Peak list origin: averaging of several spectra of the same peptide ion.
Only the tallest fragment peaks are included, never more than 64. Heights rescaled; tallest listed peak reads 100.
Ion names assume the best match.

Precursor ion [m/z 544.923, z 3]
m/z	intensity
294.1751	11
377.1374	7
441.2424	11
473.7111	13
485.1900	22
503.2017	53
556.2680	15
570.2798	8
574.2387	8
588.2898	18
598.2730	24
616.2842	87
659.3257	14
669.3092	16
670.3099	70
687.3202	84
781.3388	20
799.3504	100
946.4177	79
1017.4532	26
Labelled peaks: 294.1751: y2, 377.1374: internal NDF, 441.2424: y3, 473.7111: y7^2+, 485.1900: b5-H2O, 503.2017: b5, 556.2680: y4, 588.2898: a6, 598.2730: b6-H2O, 616.2842: b6, 659.3257: a7, 669.3092: b7-H2O, 670.3099: y5, 687.3202: b7, 781.3388: y6-H2O, 799.3504: y6, 946.4177: y7, 1017.4532: y8
Best hit: KDDGSIAFENDFFK
Est. probability: 0.99
Lower-ranked matches: none found
Calculated mass: 1631.7468 Da; Matched intensity: 98%

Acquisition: Species: Zea mays. Fragment ions were generated by CID.